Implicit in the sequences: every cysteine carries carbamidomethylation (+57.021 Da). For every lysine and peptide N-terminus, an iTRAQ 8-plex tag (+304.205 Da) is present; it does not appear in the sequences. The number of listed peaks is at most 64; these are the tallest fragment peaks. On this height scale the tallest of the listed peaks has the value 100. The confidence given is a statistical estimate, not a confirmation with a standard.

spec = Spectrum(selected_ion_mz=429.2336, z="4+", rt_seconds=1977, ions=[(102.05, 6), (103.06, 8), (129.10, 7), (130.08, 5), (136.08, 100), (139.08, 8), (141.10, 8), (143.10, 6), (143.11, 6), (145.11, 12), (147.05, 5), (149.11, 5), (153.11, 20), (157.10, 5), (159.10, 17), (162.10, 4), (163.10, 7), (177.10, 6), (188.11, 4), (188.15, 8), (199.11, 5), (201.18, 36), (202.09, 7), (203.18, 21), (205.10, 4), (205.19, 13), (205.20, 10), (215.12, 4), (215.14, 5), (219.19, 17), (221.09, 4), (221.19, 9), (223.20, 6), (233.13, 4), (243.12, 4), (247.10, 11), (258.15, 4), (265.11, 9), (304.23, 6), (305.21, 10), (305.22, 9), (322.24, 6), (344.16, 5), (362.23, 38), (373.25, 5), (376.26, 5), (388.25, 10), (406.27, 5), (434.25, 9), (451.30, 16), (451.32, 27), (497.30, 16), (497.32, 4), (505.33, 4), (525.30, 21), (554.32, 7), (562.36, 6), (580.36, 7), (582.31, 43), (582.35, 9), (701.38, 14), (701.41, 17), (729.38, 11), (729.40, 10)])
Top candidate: GYGFIEYEK
Reliability: firm
Elemental formula: C67[13C]14H120N16[15N]2O22
Explained intensity: 38%
Backbone bonds with an ion: 6 of 8
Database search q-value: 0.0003
Protein match: Poly(U)-binding-splicing factor PUF60 (PUF60, A0ABI7VSR7)
Neutral mass: 1712.905 Da
Peak assignments: 102.05 = Imm-E; 136.08 = Imm-Y; 362.23 = b1; 451.32 = y1; 497.30 = a2; 525.30 = b2; 554.32 = a3; 562.36 = y2-H2O; 580.36 = y2; 582.31 = b3; 729.38 = b4

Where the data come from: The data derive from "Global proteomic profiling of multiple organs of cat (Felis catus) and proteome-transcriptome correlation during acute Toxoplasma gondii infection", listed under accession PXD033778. Material from Felis catus was analysed. Sample conditions: time: 7 days post-infection. Digestion: trypsin. Data acquired on TripleTOF 5600.